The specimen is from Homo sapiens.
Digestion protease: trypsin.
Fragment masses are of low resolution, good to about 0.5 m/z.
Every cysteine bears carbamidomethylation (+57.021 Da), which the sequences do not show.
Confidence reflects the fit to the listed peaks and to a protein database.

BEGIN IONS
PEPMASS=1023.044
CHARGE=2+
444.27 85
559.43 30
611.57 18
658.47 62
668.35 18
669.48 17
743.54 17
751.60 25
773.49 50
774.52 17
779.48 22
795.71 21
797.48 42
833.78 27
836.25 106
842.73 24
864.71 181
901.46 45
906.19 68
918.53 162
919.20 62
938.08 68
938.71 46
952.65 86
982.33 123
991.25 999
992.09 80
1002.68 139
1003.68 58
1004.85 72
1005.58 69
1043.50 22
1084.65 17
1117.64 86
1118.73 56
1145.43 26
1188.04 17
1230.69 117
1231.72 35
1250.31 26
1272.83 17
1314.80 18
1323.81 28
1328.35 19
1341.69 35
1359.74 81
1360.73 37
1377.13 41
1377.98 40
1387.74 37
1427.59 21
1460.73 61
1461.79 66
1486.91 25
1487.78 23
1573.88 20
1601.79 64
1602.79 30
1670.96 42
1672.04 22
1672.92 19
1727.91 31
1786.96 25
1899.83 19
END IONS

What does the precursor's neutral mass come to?
2044.073 Da; that is (m/z − 1.00728) times 2.

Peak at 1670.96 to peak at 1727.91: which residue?
The peaks are 56.95 apart, matching glycine (G) with residue mass 57.02.

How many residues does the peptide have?
The peptide is 19 residues long.

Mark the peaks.
y6 658.47
y7 +D 773.49
y8 +K 901.46
y9 +T 1002.68
y10 +D 1117.64
y11 +L 1230.69
y12 +E 1359.74
y13 +T 1460.73
y15 +PL 1670.96
y15 2+ 836.25
y16 +G 1727.91
y16 2+ 864.71
y17 2+ +M[Oxidation] 938.08
b10 1043.50
b13 +TKD 1387.74
b15 +VD 1601.79
y12-H2O 1341.69
b7-H2O 668.35
b8-H2O 797.48
y4 or a5 444.27
y7 isotope 774.52
y9 isotope 1003.68
y10 isotope 1118.73
y11 isotope 1231.72
y12 isotope 1360.73
y13 isotope 1461.79
b15 isotope 1602.79
y15 isotope 1672.04

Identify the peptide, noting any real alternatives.
GLM[Oxidation]GPLTELDTKDVDALLK 99%

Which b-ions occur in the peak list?
b10, b13 and b15.